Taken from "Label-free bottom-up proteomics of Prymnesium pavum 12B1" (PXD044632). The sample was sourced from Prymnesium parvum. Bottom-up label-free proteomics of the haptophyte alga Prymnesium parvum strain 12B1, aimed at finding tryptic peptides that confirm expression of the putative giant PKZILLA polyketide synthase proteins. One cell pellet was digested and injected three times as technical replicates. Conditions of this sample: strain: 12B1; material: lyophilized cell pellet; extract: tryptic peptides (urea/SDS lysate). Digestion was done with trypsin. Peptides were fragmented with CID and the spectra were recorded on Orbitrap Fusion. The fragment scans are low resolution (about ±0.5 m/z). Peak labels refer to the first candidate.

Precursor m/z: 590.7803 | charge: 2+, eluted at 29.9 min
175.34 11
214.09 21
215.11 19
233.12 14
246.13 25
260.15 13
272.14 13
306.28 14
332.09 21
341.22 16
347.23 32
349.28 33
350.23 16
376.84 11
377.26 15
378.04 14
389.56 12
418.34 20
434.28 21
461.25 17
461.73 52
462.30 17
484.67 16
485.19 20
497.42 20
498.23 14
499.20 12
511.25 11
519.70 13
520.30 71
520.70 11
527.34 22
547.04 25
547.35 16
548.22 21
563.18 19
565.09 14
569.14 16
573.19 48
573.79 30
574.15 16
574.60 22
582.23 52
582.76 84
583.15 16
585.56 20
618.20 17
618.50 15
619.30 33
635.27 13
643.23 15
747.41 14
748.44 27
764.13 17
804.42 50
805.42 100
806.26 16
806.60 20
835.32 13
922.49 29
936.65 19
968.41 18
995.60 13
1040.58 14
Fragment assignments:
m/z 214.09: b3
m/z 246.13: y2
m/z 347.23: y3
m/z 349.28: a4
m/z 377.26: b4
m/z 418.34: y4
m/z 434.28: b5
m/z 547.35: y5
m/z 563.18: b6
m/z 582.23: parent-18^2
m/z 582.76: parent-17^2
m/z 618.20: y6
m/z 747.41: y7
m/z 804.42: y8
Sequence: AAAYGEAEATAR
Match probability: 0.99
PTMs: none | Elemental formula: C49H77N15O19 | Calculated monoisotopic mass: 1179.5520 Da | Error: -5.1 ppm | Cleavages seen: 8 of 11 | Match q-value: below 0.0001 | Observed mass: 1179.546 Da